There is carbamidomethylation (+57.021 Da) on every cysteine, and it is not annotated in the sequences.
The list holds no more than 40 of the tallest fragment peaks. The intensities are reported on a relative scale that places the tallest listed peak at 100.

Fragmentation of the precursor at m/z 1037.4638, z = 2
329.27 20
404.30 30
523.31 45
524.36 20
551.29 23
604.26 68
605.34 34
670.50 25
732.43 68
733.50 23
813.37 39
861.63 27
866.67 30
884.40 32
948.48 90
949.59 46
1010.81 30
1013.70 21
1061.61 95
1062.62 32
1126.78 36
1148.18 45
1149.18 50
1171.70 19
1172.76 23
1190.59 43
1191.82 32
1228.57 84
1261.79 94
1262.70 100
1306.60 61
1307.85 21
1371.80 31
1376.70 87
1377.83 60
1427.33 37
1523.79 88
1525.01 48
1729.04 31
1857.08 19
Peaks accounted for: 604.26 y6, 732.43 y7 +K, 861.63 y8 +E, 948.48 y9 +S, 1061.61 y10 +L, 1190.59 y11 +E, 1261.79 y12 +A, 1376.70 y13 +D, 1523.79 y14 +F, 551.29 b4, 813.37 b6 +FD, 884.40 b7 +A, 329.27 y3-H2O, 1172.76 y11-H2O, 523.31 a4, 605.34 y6 isotope, 733.50 y7 isotope, 949.59 y9 isotope, 1062.62 y10 isotope, 1377.83 y13 isotope
Peptide call: FCGWFDAELSEKGAEEAK (prob. 0.99)
Modifications: only the fixed ones | Precursor error: -0.9 ppm | Explained intensity: 57% | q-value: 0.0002 | Observed mass: 2072.913 Da

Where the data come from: Enzymatic digestion was performed using trypsin. Fragment tolerance: 0.5 m/z.